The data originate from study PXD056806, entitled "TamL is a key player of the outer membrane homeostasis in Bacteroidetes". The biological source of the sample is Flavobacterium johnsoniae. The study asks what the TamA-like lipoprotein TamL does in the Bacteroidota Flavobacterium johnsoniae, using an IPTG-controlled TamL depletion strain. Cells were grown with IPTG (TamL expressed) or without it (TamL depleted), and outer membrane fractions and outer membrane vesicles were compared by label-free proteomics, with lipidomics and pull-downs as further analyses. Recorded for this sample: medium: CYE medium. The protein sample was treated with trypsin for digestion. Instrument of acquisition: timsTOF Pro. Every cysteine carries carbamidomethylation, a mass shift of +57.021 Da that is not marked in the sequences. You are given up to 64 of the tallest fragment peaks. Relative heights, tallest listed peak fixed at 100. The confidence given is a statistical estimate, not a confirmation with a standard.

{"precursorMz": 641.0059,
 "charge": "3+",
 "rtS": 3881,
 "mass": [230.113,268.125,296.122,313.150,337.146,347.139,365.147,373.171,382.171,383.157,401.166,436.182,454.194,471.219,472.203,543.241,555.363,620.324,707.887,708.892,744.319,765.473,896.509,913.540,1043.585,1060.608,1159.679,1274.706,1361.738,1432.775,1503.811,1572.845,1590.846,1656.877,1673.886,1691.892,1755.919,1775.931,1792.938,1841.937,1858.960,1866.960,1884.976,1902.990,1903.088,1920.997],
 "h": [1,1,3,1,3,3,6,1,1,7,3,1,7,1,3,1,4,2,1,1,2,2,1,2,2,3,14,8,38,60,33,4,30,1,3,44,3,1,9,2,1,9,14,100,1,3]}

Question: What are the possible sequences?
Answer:
* QTTSAASDVFMARPILGR | 0.99

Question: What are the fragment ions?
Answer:
b2: 230.113
b3-H2O: 313.150
internal ASDV: 373.171
b4-NH3: 401.166
b5-H2O: 471.219
b5-NH3: 472.203
b6-NH3: 543.241
y5: 555.363
y13-H2O^2: 707.887
b8-H2O: 744.319
y7-NH3: 765.473
y8-NH3: 896.509
y8: 913.540
y9-NH3: 1043.585
y9: 1060.608
y10: 1159.679
y11: 1274.706
y12: 1361.738
y13: 1432.775
y14: 1503.811
y15-H2O: 1572.845
y15: 1590.846
y16-H2O: 1673.886
y16: 1691.892
y17: 1792.938
precursor: 1920.997

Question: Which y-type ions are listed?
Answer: y5, y8, y9, y10, y11, y12, y13, y14, y15, y16 and y17.